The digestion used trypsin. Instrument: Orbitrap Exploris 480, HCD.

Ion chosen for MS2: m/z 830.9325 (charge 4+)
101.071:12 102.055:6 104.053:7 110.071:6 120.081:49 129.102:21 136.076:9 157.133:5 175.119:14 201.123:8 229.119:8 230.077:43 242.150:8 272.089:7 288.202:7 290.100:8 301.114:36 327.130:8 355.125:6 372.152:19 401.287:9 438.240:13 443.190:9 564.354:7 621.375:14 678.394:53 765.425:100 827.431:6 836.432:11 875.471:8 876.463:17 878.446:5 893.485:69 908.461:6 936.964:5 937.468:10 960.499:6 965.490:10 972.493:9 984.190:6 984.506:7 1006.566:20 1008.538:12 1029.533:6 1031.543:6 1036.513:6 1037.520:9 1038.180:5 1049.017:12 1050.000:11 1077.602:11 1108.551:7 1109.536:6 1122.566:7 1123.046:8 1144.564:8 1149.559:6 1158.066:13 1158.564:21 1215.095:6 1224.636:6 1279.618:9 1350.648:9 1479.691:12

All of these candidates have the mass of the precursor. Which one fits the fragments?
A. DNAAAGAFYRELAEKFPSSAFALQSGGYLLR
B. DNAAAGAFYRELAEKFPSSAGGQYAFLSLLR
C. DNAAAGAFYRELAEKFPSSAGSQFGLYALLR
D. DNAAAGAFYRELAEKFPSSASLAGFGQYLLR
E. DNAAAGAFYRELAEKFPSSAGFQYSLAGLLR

Answer: A (DNAAAGAFYRELAEKFPSSAFALQSGGYLLR).

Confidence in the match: 0.90
Assigned peaks:
ion	m/z
Q immonium	101.071
E immonium	102.055
F immonium	120.081
Y immonium	136.076
y1	175.119
b2	230.077
internal LQ	242.150
y2	288.202
b3	301.114
b4-NH3	355.125
b4	372.152
y3	401.287
y8-H2O++	438.240
b5	443.190
y4	564.354
y5	621.375
y6	678.394
y7	765.425
y8-H2O	875.471
y8-NH3	876.463
y8	893.485
y9	1006.566
b20++	1049.017
y10	1077.602
b22-NH3++	1149.559
b22++	1158.066
b22++ isotope	1158.564
b12	1279.618
b13	1350.648
b14	1479.691